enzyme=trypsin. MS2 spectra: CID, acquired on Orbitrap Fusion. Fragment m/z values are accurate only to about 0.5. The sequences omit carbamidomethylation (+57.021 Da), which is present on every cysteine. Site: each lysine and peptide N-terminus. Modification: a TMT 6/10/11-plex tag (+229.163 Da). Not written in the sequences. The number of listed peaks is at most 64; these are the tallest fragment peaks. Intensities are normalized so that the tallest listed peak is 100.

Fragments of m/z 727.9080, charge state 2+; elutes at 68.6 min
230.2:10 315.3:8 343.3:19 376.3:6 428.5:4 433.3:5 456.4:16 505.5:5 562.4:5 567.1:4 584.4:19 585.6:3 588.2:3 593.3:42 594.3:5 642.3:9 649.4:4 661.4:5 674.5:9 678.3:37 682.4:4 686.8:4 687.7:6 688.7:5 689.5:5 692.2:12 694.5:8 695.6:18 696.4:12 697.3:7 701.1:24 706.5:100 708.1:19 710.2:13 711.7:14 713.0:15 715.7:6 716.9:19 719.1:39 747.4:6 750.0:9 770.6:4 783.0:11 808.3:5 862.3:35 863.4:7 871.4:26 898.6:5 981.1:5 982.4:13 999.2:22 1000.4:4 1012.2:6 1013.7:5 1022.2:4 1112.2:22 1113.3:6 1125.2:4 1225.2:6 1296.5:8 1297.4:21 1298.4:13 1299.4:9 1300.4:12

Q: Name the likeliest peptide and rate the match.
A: LIQYDCGK
Probability: 99%
Also possible: none in contention

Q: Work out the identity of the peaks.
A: 593.3 -> y3 | 719.1 -> parent-H2O++ | 862.3 -> b5 | 871.4 -> y5 | 999.2 -> y6 | 708.1 -> y4 | 584.4 -> b3 | 343.3 -> b1 | 456.4 -> b2 | 982.4 -> y6-NH3 | 315.3 -> a1 | 863.4 -> b5 iso1 | 376.3 -> y1 | 747.4 -> b4 | 594.3 -> y3 iso1 | 433.3 -> y2 | 1000.4 -> y6 iso1

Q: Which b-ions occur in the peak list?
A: b1, b2, b3, b4 and b5.